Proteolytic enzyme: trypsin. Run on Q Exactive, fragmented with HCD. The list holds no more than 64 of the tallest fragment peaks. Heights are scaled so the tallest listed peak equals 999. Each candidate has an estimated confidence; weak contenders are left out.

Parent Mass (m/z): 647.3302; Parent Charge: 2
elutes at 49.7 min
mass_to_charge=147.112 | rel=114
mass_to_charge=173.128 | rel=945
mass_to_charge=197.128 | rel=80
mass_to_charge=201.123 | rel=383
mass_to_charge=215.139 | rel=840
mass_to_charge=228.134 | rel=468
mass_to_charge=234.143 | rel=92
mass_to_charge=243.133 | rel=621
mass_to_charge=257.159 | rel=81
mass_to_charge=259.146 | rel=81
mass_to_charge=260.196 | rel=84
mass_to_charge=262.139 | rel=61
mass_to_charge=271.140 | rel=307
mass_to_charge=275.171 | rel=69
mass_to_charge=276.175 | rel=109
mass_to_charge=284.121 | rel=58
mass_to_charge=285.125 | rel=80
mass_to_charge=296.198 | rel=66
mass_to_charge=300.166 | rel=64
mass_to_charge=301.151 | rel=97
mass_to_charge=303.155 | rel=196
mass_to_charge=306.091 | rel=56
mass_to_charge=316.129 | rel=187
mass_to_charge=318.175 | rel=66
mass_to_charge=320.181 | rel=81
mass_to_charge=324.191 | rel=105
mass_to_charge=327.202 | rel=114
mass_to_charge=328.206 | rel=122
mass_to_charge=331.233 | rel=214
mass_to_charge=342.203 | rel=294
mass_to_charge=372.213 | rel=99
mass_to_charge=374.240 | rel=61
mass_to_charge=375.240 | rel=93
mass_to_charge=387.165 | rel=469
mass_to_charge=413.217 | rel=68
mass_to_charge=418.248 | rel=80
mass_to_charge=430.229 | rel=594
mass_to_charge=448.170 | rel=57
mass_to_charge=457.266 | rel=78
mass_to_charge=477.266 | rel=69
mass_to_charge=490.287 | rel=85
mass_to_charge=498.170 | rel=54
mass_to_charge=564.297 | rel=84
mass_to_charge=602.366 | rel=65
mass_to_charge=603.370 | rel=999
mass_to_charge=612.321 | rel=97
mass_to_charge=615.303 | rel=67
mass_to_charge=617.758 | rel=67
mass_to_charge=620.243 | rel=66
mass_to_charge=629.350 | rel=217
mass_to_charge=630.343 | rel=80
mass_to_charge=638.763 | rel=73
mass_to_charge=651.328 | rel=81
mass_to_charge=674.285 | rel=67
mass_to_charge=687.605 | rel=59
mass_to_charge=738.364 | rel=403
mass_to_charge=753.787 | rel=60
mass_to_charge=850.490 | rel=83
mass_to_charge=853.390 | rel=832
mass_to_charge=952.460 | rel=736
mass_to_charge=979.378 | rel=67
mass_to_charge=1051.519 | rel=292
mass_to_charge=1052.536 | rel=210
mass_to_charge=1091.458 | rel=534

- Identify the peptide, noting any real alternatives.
  ELVVDSSSSGVSK
Confidence: 0.99

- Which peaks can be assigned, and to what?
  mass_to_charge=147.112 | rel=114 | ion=y1
mass_to_charge=173.128 | rel=945 | ion=?
mass_to_charge=197.128 | rel=80 | ion=?
mass_to_charge=201.123 | rel=383 | ion=?
mass_to_charge=215.139 | rel=840 | ion=a2
mass_to_charge=228.134 | rel=468 | ion=?
mass_to_charge=234.143 | rel=92 | ion=y2
mass_to_charge=243.133 | rel=621 | ion=b2
mass_to_charge=257.159 | rel=81 | ion=?
mass_to_charge=259.146 | rel=81 | ion=?
mass_to_charge=260.196 | rel=84 | ion=?
mass_to_charge=262.139 | rel=61 | ion=?
mass_to_charge=271.140 | rel=307 | ion=?
mass_to_charge=275.171 | rel=69 | ion=?
mass_to_charge=276.175 | rel=109 | ion=?
mass_to_charge=284.121 | rel=58 | ion=?
mass_to_charge=285.125 | rel=80 | ion=?
mass_to_charge=296.198 | rel=66 | ion=?
mass_to_charge=300.166 | rel=64 | ion=?
mass_to_charge=301.151 | rel=97 | ion=?
mass_to_charge=303.155 | rel=196 | ion=?
mass_to_charge=306.091 | rel=56 | ion=?
mass_to_charge=316.129 | rel=187 | ion=?
mass_to_charge=318.175 | rel=66 | ion=?
mass_to_charge=320.181 | rel=81 | ion=?
mass_to_charge=324.191 | rel=105 | ion=b3-H2O
mass_to_charge=327.202 | rel=114 | ion=?
mass_to_charge=328.206 | rel=122 | ion=?
mass_to_charge=331.233 | rel=214 | ion=?
mass_to_charge=342.203 | rel=294 | ion=b3
mass_to_charge=372.213 | rel=99 | ion=?
mass_to_charge=374.240 | rel=61 | ion=?
mass_to_charge=375.240 | rel=93 | ion=?
mass_to_charge=387.165 | rel=469 | ion=?
mass_to_charge=413.217 | rel=68 | ion=?
mass_to_charge=418.248 | rel=80 | ion=?
mass_to_charge=430.229 | rel=594 | ion=?
mass_to_charge=448.170 | rel=57 | ion=?
mass_to_charge=457.266 | rel=78 | ion=?
mass_to_charge=477.266 | rel=69 | ion=y5
mass_to_charge=490.287 | rel=85 | ion=?
mass_to_charge=498.170 | rel=54 | ion=?
mass_to_charge=564.297 | rel=84 | ion=y6
mass_to_charge=602.366 | rel=65 | ion=?
mass_to_charge=603.370 | rel=999 | ion=?
mass_to_charge=612.321 | rel=97 | ion=?
mass_to_charge=615.303 | rel=67 | ion=?
mass_to_charge=617.758 | rel=67 | ion=?
mass_to_charge=620.243 | rel=66 | ion=?
mass_to_charge=629.350 | rel=217 | ion=?
mass_to_charge=630.343 | rel=80 | ion=?
mass_to_charge=638.763 | rel=73 | ion=?
mass_to_charge=651.328 | rel=81 | ion=y7
mass_to_charge=674.285 | rel=67 | ion=?
mass_to_charge=687.605 | rel=59 | ion=?
mass_to_charge=738.364 | rel=403 | ion=y8
mass_to_charge=753.787 | rel=60 | ion=?
mass_to_charge=850.490 | rel=83 | ion=?
mass_to_charge=853.390 | rel=832 | ion=y9
mass_to_charge=952.460 | rel=736 | ion=y10
mass_to_charge=979.378 | rel=67 | ion=?
mass_to_charge=1051.519 | rel=292 | ion=y11
mass_to_charge=1052.536 | rel=210 | ion=?
mass_to_charge=1091.458 | rel=534 | ion=?

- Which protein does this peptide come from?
  La-related protein 7 (Larp7, Q5XI01), residues 233 to 245.

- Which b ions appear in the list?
  b2 and b3.

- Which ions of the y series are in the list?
  y1, y2, y5, y6, y7, y8, y9, y10 and y11.

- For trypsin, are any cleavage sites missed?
  Zero.